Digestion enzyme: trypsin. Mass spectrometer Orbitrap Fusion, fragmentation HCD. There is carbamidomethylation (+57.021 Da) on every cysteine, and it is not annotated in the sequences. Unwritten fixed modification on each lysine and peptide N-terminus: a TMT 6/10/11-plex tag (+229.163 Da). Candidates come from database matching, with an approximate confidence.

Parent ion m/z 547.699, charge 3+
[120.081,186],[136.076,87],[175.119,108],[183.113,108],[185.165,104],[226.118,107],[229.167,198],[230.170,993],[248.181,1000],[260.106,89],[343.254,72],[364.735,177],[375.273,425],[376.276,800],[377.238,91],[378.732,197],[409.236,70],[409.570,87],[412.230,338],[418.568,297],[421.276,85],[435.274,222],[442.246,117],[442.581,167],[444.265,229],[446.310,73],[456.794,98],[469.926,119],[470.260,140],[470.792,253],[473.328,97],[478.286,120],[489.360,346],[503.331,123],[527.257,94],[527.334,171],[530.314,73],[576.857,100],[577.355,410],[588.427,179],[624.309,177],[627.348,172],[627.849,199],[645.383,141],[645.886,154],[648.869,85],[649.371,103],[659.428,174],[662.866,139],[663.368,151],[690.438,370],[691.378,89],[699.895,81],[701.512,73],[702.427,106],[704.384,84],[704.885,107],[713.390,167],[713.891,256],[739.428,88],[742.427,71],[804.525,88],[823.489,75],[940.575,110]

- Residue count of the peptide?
  Peptide length = 10 residues.

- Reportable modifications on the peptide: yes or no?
  None.

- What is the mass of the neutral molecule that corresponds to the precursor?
  By the relation M = (m/z − 1.00728) × 3, M is 1640.075 Da.

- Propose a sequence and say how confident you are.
  - RLQELALVLK, probability 0.99

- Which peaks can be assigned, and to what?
  y1+ at 376.276; y2+ at 489.360; y3+ at 588.427; y4+ at 701.512; b4++ at 378.732; b5++ at 435.274; b6+ at 940.575; b6++ at 470.792; b7++ at 527.334; b4-NH3+ at 739.428; whole tag at 230.170

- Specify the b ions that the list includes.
  b4, b5, b6 and b7.

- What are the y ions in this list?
  y1, y2, y3 and y4.

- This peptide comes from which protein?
  Transmembrane protein 120A (Tmem120a, Q5HZE2), residues 57 to 66; number of other genes with the same peptide: 1.